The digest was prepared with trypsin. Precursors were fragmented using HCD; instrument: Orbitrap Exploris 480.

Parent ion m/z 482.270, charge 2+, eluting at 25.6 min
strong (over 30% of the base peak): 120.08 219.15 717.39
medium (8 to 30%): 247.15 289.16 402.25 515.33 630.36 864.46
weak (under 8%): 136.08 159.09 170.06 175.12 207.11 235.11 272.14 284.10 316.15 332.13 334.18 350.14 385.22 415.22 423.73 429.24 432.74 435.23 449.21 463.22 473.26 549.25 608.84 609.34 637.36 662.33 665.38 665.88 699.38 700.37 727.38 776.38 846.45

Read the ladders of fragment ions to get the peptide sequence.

At charge 2+, a precursor m/z of 482.270 gives a neutral mass of 962.525 Da.

Start at 19.018 (water plus a proton) and follow the y series from the C-terminus:
y1 175.12: +156.10 = R
y(n) 289.16: +114.04 = tentatively N, or G + G
y(n) 402.25: +113.09 = L/I
y(n) 515.33: +113.08 = L/I
y(n) 630.36: +115.03 = D
y(n) 717.39: +87.03 = S
y(n) 864.46: +147.07 = F
Interval from the last y ion to the full peptide (MH+): 99.07 = V

b ions: N-terminus first, starting mass one proton (1.007):
b2 247.15: +246.14 = tentatively F + V, order unknown
b3 334.18: +87.03 = S
b4 449.21: +115.03 = D

Together the steps give VFSDLL<gap 114.04>R, with each open stretch written as its mass. L stands for leucine or isoleucine, which have the same mass.

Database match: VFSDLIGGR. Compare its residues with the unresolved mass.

- GG: calculated 114.043, observed 114.04
Peptide mass: 962.519 Da (calculated).

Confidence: 99%
Ions assigned: 120.08 F immonium; 175.12 y1+; 207.11 internal FS-CO; 219.15 a2+; 235.11 internal FS; 247.15 b2+; 272.14 y3-NH3+; 289.16 y3+; 316.15 internal SDL; 332.13 internal FSD-H2O; 334.18 b3+; 350.14 internal FSD; 385.22 y4-NH3+; 402.25 y4+; 423.73 y8-H2O++; 429.24 internal SDLI; 432.74 y8++; 449.21 b4+; 463.22 internal FSDL; 473.26 p-H2O++; 515.33 y5+; 630.36 y6+; 699.38 y7-H2O+; 700.37 y7-NH3+; 717.39 y7+; 846.45 y8-H2O+; 864.46 y8+